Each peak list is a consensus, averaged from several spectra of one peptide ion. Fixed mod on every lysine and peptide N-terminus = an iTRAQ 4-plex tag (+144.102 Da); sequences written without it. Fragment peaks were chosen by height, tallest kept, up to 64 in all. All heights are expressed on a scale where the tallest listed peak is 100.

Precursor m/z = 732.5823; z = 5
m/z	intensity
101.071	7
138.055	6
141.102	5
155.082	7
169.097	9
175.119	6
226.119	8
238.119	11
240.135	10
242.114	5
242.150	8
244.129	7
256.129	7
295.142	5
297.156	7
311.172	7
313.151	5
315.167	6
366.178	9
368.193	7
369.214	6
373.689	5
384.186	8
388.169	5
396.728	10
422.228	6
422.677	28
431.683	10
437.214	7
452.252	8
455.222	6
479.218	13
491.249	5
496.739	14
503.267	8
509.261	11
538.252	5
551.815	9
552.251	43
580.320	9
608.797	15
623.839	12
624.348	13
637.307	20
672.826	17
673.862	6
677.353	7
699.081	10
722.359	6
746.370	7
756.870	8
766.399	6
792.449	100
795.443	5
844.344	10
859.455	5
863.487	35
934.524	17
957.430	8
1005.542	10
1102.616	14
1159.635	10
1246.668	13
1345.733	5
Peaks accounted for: [(175.119, "y1"), (792.449, "y7"), (396.728, "y7++"), (863.487, "y8"), (934.524, "y9"), (1102.616, "y11"), (551.815, "y11++"), (1159.635, "y12"), (580.320, "y12++"), (1246.668, "y13"), (623.839, "y13++"), (1345.733, "y14"), (388.169, "b6++"), (431.683, "b7++"), (552.251, "b9++"), (608.797, "b10++"), (637.307, "b11++"), (672.826, "b12++"), (722.359, "b13++"), (422.228, "b3-H2O"), (509.261, "b4-H3PO4"), (677.353, "b6-H3PO4"), (844.344, "b7-H2O"), (422.677, "b7-H2O++"), (957.430, "b8-H2O"), (479.218, "b8-H2O++"), (756.870, "b14-H2O++"), (141.102, "int(PA-CO)"), (155.082, "int(PG)"), (169.097, "int(PA)"), (226.119, "int(GPA)"), (238.119, "int(PAS-H2O)"), (240.135, "int(PAA)"), (242.114, "int(SPG)"), (242.150, "int(LQ)"), (244.129, "int(SGV)"), (256.129, "int(PAS)"), (297.156, "int(GPAA)"), (311.172, "int(PAAA)"), (313.151, "int(SGPA)"), (315.167, "int(GAVS)"), (368.193, "int(PAAQ)"), (369.214, "int(PASL)"), (101.071, "Q immonium"), (624.348, "y13++ 13C")]
Shortlist:
* AHSS(ph)PASLQLGAVSPGTLTASGVVSGPAAAPAAQHLR (prob. 0.55)
* AHS(ph)SPASLQLGAVSPGTLTASGVVSGPAAAPAAQHLR (prob. 0.45)
Localization is not certain.
Source protein: Transcriptional coactivator YAP1 (Yap1, P46938) | Organism: Mus musculus

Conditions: This sample is of Mus musculus origin. The experiment used HCD for fragmentation.